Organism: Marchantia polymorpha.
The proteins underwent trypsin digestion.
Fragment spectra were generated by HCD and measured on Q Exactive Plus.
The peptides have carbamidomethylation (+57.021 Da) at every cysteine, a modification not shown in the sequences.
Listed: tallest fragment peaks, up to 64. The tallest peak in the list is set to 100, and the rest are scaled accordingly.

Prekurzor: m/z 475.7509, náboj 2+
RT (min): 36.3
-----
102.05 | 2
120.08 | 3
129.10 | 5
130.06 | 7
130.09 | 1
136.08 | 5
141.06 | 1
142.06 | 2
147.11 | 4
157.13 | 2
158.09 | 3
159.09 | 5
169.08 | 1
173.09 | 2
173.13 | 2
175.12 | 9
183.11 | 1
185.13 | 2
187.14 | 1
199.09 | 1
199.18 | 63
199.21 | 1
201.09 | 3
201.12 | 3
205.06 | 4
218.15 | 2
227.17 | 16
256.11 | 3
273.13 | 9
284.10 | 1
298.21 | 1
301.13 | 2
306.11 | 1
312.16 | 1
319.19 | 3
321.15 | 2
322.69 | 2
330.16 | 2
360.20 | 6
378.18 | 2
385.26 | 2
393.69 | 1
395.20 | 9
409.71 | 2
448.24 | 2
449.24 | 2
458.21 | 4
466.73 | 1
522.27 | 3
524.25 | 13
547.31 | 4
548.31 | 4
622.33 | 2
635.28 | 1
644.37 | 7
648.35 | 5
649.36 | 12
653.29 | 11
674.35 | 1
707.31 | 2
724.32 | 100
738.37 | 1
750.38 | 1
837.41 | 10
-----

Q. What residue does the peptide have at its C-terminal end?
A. R = arginine.

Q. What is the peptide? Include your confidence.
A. LIAEEGYR (almost certain)

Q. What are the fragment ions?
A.
y6+	724.32
a2+	199.18
b2+	227.17
y4+	524.25
y5+	653.29
y7+	837.41
y1+	175.12
y3+	395.20
immonium Y	136.08
int(AE)	201.09
y1-NH3+	158.09
int(AE-CO)	173.09
y3-NH3+	378.18
immonium E	102.05
int(IA)	185.13
int(IA-CO)	157.13
y2-NH3+	321.15
y5-H2O+	635.28
b3+	298.21

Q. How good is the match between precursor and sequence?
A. By calculation the m/z is 475.7507, which means an error of +0.4 ppm.

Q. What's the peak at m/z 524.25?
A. Ion: y4+. m/z: 524.25. Corresponds to the last 4 residues (EGYR), charge 1+.

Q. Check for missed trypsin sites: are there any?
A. Zero.